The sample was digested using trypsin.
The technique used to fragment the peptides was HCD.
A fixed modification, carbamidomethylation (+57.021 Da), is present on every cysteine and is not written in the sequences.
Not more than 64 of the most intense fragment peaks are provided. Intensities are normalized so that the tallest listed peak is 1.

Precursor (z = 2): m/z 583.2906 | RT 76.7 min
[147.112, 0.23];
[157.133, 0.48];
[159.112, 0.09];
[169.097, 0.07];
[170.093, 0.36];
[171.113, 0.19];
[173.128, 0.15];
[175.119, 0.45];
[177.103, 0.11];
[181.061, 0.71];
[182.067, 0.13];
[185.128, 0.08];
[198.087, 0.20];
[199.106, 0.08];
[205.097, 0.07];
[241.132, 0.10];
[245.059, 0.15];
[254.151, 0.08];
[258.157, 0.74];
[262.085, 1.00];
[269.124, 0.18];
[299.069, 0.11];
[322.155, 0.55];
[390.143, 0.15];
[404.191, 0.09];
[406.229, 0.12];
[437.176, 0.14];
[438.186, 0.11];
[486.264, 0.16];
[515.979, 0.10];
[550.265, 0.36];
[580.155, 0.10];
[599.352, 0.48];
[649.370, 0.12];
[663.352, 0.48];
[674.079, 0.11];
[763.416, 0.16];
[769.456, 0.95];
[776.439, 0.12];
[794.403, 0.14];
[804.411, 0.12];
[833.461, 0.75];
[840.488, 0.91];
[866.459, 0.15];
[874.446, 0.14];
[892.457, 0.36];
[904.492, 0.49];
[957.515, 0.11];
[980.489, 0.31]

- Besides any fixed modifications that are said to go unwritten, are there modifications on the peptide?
  The answer is yes: oxidation on M2 and oxidation on M9.

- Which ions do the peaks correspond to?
  b2 262.085; y7-64 769.456; y8-64 840.488; y7 833.461; y2-64 258.157; y2 322.155; y8 904.492; y5-64 599.352; y5 663.352; y1 175.119; y4 550.265; b2-64 198.087; b3-64 269.124; y4-64 486.264; b2-17 245.059; b4 390.143; y3 437.176; y6 776.439

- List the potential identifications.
  * NM[+15.9949]AGLLIDM[+15.9949]R [99%]

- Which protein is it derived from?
  Carboxyl-terminal protease (ctpA, Q6MRC0, Bdellovibrio bacteriovorus), residues 229 to 238.

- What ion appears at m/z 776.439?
  m/z 776.439 is y6: the last 6 residues (LLIDMR), charge 1+.

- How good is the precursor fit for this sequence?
  Theoretical m/z 583.2888; mass error +3.0 ppm.

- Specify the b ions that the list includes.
  b2 and b4.